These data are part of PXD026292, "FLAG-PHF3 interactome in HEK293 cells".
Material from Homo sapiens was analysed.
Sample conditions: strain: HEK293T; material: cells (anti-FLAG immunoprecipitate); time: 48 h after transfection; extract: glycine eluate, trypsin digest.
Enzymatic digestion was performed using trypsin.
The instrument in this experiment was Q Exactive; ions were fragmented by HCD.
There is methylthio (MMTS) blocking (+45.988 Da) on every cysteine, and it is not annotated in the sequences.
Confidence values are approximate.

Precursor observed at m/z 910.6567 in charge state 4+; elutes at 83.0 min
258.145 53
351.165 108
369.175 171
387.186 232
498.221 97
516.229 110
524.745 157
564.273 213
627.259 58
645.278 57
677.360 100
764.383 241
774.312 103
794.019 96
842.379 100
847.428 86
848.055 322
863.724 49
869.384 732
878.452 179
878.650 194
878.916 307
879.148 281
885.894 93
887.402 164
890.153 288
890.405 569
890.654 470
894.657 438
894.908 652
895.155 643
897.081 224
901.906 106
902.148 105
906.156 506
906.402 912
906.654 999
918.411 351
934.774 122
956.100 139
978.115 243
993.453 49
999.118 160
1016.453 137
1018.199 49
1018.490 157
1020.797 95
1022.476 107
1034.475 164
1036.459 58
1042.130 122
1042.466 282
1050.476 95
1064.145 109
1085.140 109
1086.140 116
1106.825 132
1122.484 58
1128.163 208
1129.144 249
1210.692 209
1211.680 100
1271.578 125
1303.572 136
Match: EKEEEELFPESERPEM[Oxidation]LSEQEHM[Oxidation]SISGSSAR 0.90
Precursor error: -0.3 ppm; Matched intensity: 62%; Cleavages seen: 12 of 30; Measured neutral mass: 3638.598 Da; Residues whose order the peaks leave open: E1-K2, P9-E10, S11-E21, H22-M23, S26-R31
Labelled peaks:
258.145 53 b2
351.165 108 ?
369.175 171 b3-H2O
387.186 232 b3
498.221 97 b4-H2O
516.229 110 b4
524.745 157 y10^2
564.273 213 y6
627.259 58 b5-H2O
645.278 57 b5
677.360 100 y7
764.383 241 y8
774.312 103 b6
794.019 96 y21^3
842.379 100 ?
847.428 86 y9-CH4SO
848.055 322 ?
863.724 49 ?
869.384 732 y23^3
878.452 179 ?
878.650 194 ?
878.916 307 ?
879.148 281 ?
885.894 93 ?
887.402 164 b7
890.153 288 ?
890.405 569 ?
890.654 470 ?
894.657 438 parent-CH4SO^4
894.908 652 parent-CH4SO^4 isotope
895.155 643 parent-CH4SO^4 2nd isotope
897.081 224 ?
901.906 106 ?
902.148 105 ?
906.156 506 parent-H2O^4
906.402 912 parent-NH3^4
906.654 999 parent-NH3^4 isotope
918.411 351 y24^3
934.774 122 ?
956.100 139 y25^3
978.115 243 ?
993.453 49 ?
999.118 160 y26^3
1016.453 137 b8-H2O
1018.199 49 ?
1018.490 157 ?
1020.797 95 ?
1022.476 107 ?
1034.475 164 b8
1036.459 58 ?
1042.130 122 y27^3
1042.466 282 y27^3 isotope
1050.476 95 ?
1064.145 109 ?
1085.140 109 y28^3
1086.140 116 ?
1106.825 132 ?
1122.484 58 ?
1128.163 208 y29^3
1129.144 249 ?
1210.692 209 ?
1211.680 100 ?
1271.578 125 y23-CH4SO^2
1303.572 136 y23^2